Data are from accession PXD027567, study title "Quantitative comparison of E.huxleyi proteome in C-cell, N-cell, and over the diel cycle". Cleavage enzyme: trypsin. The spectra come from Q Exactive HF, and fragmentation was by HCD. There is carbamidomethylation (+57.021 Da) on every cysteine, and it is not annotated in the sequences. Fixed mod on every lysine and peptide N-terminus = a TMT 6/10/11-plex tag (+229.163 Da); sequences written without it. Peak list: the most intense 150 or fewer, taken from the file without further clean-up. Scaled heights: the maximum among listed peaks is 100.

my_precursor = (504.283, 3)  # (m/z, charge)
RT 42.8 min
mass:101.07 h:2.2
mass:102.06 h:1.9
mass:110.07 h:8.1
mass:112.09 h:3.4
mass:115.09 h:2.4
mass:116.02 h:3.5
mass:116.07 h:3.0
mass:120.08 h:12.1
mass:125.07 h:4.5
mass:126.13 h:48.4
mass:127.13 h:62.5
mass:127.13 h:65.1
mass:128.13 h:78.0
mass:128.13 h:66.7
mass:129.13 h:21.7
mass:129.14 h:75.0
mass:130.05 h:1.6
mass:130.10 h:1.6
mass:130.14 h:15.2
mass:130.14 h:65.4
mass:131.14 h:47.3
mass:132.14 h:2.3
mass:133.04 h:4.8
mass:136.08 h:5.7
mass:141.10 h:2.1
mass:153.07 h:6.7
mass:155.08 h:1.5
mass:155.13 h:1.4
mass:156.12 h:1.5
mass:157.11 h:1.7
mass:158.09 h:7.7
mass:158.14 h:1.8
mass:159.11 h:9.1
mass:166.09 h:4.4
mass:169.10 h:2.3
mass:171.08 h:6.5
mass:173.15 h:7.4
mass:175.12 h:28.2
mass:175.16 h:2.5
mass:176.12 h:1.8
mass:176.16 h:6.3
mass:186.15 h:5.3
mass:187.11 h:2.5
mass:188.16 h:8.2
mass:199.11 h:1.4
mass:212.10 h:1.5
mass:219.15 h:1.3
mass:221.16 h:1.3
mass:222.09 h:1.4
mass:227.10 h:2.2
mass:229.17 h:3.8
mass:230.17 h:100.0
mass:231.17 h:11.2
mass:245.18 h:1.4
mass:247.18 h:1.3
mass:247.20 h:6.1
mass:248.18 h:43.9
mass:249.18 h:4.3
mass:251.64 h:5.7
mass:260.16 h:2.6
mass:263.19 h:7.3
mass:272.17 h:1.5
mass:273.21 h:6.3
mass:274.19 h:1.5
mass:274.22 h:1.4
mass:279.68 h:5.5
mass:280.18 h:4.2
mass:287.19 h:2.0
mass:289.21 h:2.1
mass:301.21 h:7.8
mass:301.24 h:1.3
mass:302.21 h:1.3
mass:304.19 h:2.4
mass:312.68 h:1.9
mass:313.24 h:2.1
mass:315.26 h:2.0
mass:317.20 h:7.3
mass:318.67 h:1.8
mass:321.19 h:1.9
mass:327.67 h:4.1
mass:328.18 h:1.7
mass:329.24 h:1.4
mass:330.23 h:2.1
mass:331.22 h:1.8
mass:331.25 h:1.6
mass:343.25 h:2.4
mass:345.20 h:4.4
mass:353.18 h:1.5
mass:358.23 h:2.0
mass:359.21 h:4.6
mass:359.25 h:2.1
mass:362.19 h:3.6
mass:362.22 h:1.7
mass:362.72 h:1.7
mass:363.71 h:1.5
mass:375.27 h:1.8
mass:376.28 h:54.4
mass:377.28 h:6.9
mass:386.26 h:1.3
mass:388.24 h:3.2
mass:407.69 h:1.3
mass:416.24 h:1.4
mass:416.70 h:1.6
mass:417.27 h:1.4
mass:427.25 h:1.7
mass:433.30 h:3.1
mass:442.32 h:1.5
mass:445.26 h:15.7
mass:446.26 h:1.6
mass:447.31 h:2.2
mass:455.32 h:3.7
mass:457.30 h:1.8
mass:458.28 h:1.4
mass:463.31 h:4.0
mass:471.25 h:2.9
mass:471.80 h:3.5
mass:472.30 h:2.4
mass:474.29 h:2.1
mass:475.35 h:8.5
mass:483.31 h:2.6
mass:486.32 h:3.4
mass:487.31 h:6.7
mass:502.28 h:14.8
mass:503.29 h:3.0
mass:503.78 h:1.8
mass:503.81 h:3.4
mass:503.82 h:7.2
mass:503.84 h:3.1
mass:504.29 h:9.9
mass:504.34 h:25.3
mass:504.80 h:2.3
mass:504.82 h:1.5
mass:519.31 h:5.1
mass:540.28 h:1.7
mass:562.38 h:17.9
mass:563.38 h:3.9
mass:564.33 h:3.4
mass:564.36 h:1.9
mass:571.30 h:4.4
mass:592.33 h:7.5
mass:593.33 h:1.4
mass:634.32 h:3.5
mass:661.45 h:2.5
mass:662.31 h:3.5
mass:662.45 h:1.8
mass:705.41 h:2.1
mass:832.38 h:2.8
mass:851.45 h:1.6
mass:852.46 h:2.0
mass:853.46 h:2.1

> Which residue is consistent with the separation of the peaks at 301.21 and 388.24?
Observed difference: 87.03. Matching residue: serine (S). Residue mass: 87.03.

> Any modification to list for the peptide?
None to report.

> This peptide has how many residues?
A total of 11 residues.

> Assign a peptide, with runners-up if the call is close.
ASGGCTSVSVK, 99%

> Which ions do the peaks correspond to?
376.28: y(1); 475.35: y(2); 562.38: y(3); 661.45: y(4); 301.21: b(1); 388.24: b(2); 445.26: b(3); 502.28: b(4); 662.31: b(5); 359.25: y(1)-NH3; 427.25: b(3)-H2O; 832.38: b(7)-H2O; 273.21: a(1); 417.27: a(3); 474.29: a(4); 634.32: a(5); 133.04: imm. C(cam); 230.17: whole tag; 126.13: reporter; 127.13: reporter; 127.13: reporter; 128.13: reporter; 128.13: reporter; 129.13: reporter; 129.14: reporter; 130.14: reporter; 130.14: reporter; 131.14: reporter; 132.14: reporter iso1; 231.17: whole tag iso1; 274.22: a(1) iso1; 302.21: b(1) iso1; 377.28: y(1) iso1; 446.26: b(3) iso1; 503.29: b(4) iso1; 563.38: y(3) iso1; 662.45: y(4) iso1